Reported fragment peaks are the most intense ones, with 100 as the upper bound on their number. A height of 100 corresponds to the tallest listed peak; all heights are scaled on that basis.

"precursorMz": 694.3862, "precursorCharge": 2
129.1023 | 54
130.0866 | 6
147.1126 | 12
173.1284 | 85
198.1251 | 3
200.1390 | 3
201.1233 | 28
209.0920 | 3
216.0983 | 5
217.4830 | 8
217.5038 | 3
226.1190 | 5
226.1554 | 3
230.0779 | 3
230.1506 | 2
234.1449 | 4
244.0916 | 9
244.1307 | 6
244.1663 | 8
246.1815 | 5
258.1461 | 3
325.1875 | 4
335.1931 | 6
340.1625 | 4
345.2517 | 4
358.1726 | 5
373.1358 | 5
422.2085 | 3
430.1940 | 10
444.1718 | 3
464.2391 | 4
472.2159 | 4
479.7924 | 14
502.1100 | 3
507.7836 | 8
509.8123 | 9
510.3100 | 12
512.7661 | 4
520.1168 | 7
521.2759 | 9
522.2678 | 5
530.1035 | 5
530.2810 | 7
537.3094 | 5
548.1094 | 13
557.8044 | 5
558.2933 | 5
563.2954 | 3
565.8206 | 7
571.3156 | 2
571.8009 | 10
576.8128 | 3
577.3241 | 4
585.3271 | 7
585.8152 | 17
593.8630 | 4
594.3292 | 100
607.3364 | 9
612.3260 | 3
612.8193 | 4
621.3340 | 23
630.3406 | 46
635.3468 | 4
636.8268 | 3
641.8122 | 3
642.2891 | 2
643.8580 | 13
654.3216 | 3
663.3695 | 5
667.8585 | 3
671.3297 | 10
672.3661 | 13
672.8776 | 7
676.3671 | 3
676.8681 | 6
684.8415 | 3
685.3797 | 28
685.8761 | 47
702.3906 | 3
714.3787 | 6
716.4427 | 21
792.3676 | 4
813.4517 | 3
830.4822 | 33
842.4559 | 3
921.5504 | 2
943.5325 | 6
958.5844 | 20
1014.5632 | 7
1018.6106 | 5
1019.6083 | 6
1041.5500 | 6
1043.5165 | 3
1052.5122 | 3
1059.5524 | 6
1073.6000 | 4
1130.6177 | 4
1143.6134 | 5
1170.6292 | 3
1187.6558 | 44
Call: TVGGDKNGGTRVVK
Posterior probability: 99%
Not ruled out: none
Mods: none
Calculated mass: 1386.7579 Da
From protein: Large ribosomal subunit protein eL6 (Rpl6, P47911)
Protein's organism: Mus musculus
Measured neutral mass: 1386.758 Da
Stretches of unproven order: G8-R11
Identified fragments: y1 147.1126, y2 246.1815, y3 345.2517, y7 716.4427, y8 830.4822, y9 958.5844, y9²⁺ 479.7924, y10 1073.6000, y10²⁺ 537.3094, y11 1130.6177, y11²⁺ 565.8206, y12 1187.6558, y12²⁺ 594.3292, y13²⁺ 643.8580, b2 201.1233, b3 258.1461, b5 430.1940, b6 558.2933, b11 1043.5165, b11²⁺ 522.2678, b12²⁺ 571.8009, b13²⁺ 621.3340, y1-H2O 129.1023, y1-NH3 130.0866, y8-NH3 813.4517, y12-NH3 1170.6292, y12-H2O²⁺ 585.3271, y12-NH3²⁺ 585.8152, y13-NH3²⁺ 635.3468, b7-H2O 654.3216, b12-NH3²⁺ 563.2954, b13-H2O²⁺ 612.3260, b13-NH3²⁺ 612.8193, a2 173.1284, a3 230.1506, precursor-H2O²⁺ 685.3797, precursor-NH3²⁺ 685.8761, int. GGT 216.0983, int. GGD 230.0779, int. DK 244.1307, int. DKN 358.1726

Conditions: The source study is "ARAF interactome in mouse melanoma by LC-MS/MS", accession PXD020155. Taxonomy: Mus musculus. Sample details: strain: NRAS-mutated mouse melanoma cells; material: cultured melanoma cells; medium: HAM F-12 with 10% fetal bovine serum; extract: anti-ARAF immunoprecipitation, on-bead tryptic digest. Digestion protease: trypsin. The instrument in this experiment was Q Exactive HF-X; ions were fragmented by HCD.